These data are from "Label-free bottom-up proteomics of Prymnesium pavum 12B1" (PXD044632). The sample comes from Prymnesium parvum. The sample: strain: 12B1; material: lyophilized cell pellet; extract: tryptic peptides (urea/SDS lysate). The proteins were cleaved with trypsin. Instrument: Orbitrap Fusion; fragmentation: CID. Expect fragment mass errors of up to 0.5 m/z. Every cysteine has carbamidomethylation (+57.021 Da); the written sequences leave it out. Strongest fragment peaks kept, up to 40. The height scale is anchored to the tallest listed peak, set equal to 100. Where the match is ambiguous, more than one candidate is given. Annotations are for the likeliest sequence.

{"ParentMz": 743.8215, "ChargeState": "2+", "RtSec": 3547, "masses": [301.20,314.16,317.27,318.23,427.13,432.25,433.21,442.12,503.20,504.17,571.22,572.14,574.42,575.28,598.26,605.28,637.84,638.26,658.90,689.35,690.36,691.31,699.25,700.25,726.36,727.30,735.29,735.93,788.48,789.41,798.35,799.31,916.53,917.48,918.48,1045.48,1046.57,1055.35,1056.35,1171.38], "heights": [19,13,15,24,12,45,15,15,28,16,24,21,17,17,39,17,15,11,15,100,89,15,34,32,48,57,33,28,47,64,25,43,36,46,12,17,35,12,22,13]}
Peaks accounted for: 317.27 y3, 432.25 y4, 433.21 y4 isotope, 442.12 b3, 503.20 y5, 571.22 b4, 574.42 y6, 605.28 y11++, 689.35 y7, 699.25 b5, 735.29 precursor-H2O++, 788.48 y8, 798.35 b6, 916.53 y9, 1045.48 y10, 1055.35 b9
Leading candidate: YDYEQVDAADAAR, 0.99
Elemental formula: C63H91N17O25
Precursor mass error: -5.9 ppm
Intensity explained: 41%
Order not shown by the fragments: Y1-D2, A11-R13